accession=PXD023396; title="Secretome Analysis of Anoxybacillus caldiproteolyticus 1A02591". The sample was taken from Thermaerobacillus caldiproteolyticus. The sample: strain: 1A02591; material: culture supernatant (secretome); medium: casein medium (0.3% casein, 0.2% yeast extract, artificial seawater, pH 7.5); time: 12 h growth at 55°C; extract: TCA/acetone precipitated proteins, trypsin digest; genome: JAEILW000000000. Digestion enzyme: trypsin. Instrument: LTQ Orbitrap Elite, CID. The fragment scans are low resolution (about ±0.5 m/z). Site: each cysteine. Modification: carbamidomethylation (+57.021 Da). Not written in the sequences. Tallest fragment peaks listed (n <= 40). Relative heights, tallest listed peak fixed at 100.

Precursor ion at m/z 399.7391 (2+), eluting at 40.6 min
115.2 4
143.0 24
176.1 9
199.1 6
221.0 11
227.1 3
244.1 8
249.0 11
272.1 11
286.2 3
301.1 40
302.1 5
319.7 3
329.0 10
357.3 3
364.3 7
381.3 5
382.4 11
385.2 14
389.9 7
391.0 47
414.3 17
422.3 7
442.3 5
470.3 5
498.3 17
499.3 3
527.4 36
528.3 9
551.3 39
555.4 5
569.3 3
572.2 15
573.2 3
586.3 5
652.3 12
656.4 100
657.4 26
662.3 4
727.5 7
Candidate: AAELIGPK, probability 99%
Modifications: none
Formula: C36H63N9O11
Calculated mass: 797.4647 Da
Error: -1.3 ppm
Matched intensity: 72%
Bonds covered: 7 of 7
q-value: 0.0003
Stretches of unproven order: none
Annotated peaks:
115.2 4 a2
143.0 24 b2
176.1 9 ?
199.1 6 ?
221.0 11 ?
227.1 3 y2-NH3
244.1 8 ?
249.0 11 ?
272.1 11 b3
286.2 3 ?
301.1 40 y3
302.1 5 ?
319.7 3 ?
329.0 10 y6^2
357.3 3 a4
364.3 7 y7^2
381.3 5 ?
382.4 11 ?
385.2 14 b4
389.9 7 ?
391.0 47 precursor-H2O^2
414.3 17 y4
422.3 7 ?
442.3 5 ?
470.3 5 a5
498.3 17 b5
499.3 3 b5 isotope
527.4 36 y5
528.3 9 y5 isotope
551.3 39 ?
555.4 5 b6
569.3 3 ?
572.2 15 ?
573.2 3 ?
586.3 5 ?
652.3 12 b7
656.4 100 y6
657.4 26 y6 isotope
662.3 4 ?
727.5 7 y7